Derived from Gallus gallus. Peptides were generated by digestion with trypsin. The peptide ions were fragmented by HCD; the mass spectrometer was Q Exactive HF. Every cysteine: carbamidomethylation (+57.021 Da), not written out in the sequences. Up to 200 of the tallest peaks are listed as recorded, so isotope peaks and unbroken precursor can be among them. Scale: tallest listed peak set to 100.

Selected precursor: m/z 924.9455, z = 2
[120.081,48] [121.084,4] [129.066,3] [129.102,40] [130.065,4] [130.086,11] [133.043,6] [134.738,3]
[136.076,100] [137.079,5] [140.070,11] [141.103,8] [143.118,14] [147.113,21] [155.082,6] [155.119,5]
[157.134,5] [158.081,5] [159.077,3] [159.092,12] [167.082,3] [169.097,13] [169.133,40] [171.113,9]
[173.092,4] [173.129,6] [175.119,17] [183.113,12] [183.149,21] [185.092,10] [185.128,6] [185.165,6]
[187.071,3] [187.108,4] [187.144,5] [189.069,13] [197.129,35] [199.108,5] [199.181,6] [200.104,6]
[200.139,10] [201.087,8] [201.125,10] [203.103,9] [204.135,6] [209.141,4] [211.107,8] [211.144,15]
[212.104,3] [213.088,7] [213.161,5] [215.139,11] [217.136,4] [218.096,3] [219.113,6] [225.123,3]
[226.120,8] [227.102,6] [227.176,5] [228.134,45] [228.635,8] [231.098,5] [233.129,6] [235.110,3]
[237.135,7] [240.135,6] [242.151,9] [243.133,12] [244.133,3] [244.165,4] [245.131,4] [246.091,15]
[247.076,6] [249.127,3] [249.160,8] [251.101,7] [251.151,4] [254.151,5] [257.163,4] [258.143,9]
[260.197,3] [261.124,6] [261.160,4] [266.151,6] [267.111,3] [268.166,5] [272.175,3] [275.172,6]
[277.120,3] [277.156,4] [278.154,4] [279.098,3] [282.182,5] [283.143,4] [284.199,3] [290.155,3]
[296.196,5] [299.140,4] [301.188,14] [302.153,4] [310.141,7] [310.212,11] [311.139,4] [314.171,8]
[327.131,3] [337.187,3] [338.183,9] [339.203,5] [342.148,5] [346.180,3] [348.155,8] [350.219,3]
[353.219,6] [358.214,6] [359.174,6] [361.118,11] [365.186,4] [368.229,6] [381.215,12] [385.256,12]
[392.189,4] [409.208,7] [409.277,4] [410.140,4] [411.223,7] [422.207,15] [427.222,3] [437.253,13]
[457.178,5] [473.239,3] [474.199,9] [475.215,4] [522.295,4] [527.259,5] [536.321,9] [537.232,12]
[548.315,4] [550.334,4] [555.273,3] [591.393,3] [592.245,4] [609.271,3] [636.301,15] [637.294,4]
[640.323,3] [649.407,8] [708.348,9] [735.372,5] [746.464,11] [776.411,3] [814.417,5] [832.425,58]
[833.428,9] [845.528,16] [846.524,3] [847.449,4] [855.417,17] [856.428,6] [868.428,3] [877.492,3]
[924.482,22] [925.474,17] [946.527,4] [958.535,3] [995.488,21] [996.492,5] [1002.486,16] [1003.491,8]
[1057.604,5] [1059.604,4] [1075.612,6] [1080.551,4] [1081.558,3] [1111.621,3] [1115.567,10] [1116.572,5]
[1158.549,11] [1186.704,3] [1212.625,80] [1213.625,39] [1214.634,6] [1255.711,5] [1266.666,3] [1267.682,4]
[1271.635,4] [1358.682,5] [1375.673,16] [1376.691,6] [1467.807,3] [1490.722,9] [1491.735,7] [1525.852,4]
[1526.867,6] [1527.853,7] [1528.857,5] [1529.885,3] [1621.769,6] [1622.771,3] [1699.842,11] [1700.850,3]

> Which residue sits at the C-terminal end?
Arginine, written R.

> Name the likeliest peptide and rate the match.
{"LNMDYPLFFCYPLR": "99%"}

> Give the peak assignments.
120.081 -> imm. F; 121.084 -> imm. F 13C; 133.043 -> imm. C(cam); 136.076 -> imm. Y; 137.079 -> imm. Y 13C; 175.119 -> y1; 200.139 -> a2; 211.107 -> b2-NH3; 228.134 -> b2; 342.148 -> b3-NH3; 358.214 -> int(PLF); 359.174 -> b3; 361.118 -> int(NMD); 368.229 -> y3-NH3; 385.256 -> y3; 410.140 -> int(MDY); 457.178 -> b4-NH3; 474.199 -> b4; 548.315 -> y4; 708.348 -> y5; 855.417 -> y6; 856.428 -> y6 13C; 1002.486 -> y7; 1003.491 -> y7 13C; 1115.567 -> y8; 1116.572 -> y8 13C; 1212.625 -> y9; 1213.625 -> y9 13C; 1214.634 -> y9 13C2; 1375.673 -> y10; 1490.722 -> y11; 1491.735 -> y11 13C; 1621.769 -> y12; 1622.771 -> y12 13C

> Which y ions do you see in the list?
y1, y3, y4, y5, y6, y7, y8, y9, y10, y11 and y12.

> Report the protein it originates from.
Cadherin-17 (CDH17, A0A8V0YEJ3), residues 666 to 679.